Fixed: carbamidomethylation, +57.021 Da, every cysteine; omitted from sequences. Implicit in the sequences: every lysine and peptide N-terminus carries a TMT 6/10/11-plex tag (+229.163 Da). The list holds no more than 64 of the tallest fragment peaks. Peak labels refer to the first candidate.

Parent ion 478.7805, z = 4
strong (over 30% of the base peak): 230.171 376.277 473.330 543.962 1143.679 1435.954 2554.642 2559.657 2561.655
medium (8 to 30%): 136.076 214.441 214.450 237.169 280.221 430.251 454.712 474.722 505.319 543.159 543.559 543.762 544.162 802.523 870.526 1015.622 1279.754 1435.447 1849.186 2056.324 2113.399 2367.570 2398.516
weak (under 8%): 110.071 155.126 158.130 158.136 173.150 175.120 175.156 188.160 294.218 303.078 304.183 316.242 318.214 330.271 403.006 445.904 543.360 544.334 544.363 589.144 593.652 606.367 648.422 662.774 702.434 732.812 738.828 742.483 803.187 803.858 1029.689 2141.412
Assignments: imm Y (136.076); cleaved tag (230.171); y1 (376.277); b2 (430.251); y2 (505.319); y3 (606.367); b5 (1015.622); b7 (1143.679)
Best match: EAIDKAGYTEK (confident)
Modifications: only the fixed ones; Formula: C77[13C]12H145N16[15N]3O26; Monoisotopic mass: 1911.0922 Da; Error: +0.4 ppm; Cleavages seen: 6 of 10; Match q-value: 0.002; Protein: Gamma-enolase (ENO2, P09104); Species: Homo sapiens; Measured neutral mass: 1911.093 Da

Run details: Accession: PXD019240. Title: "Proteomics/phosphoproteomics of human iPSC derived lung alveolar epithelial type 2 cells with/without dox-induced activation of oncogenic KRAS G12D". This sample is of Homo sapiens origin. Conditions of this sample: strain: iPSC line with NKX2-1 GFP and SFTPC tdTomato reporters; material: iPSC-derived alveolar epithelial type 2 cells; genotype: doxycycline-inducible KRAS G12D in AAVS1; extract: whole proteome; tmt mix: doxycycline vs vehicle. Protein cleavage by trypsin. The spectra were recorded on Q Exactive HF-X. Fragments with a clear isotope pattern were recalculated as singly charged ions.